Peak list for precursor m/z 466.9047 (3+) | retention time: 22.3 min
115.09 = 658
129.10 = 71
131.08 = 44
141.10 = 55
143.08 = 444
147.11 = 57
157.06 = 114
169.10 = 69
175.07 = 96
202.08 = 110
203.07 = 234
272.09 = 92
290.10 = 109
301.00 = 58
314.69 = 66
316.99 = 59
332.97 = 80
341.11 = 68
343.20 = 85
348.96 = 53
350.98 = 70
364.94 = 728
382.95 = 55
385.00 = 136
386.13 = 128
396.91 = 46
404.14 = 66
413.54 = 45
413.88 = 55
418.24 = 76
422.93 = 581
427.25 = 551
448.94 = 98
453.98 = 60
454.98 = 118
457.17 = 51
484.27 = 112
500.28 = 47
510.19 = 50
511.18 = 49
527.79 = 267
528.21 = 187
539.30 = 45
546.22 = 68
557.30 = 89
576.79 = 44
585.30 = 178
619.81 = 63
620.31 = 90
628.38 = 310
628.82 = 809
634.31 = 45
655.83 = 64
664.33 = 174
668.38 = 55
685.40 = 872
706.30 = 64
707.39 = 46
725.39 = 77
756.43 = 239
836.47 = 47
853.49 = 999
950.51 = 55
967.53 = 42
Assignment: AASDSNPAGPLRDK
Reliability: 0.99
Modifications: none
Monoisotopic mass: 1397.6899 Da
Precursor error: +1.7 ppm
Share of listed intensity explained: 69%
Bonds covered: 11 of 13
Species: Homo sapiens
Observed mass: 1397.692 Da
Stretches of unproven order: P10-L11, R12-D13
Peak identities:
* 147.11 = y1
* 418.24 = y3
* 628.38 = y5
* 314.69 = y5^2
* 685.40 = y6
* 343.20 = y6^2
* 756.43 = y7
* 853.49 = y8
* 427.25 = y8^2
* 967.53 = y9
* 484.27 = y9^2
* 527.79 = y10^2
* 585.30 = y11^2
* 628.82 = y12^2
* 664.33 = y13^2
* 143.08 = b2
* 546.22 = b6
* 129.10 = y1-H2O
* 668.38 = y6-NH3
* 950.51 = y9-NH3
* 576.79 = y11-NH3^2
* 619.81 = y12-H2O^2
* 528.21 = b6-H2O
* 115.09 = a2
* 141.10 = internal-PA-CO
* 169.10 = internal-PA
* 175.07 = internal-SD-CO
* 202.08 = internal-SN
* 203.07 = internal-SD
* 272.09 = internal-SDS-H2O
* 290.10 = internal-SDS
* 404.14 = internal-SDSN
* 620.31 = y12-H2O^2 iso1

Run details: The sample was sourced from Homo sapiens. The enzyme used for digestion was trypsin. The technique used to fragment the peptides was HCD.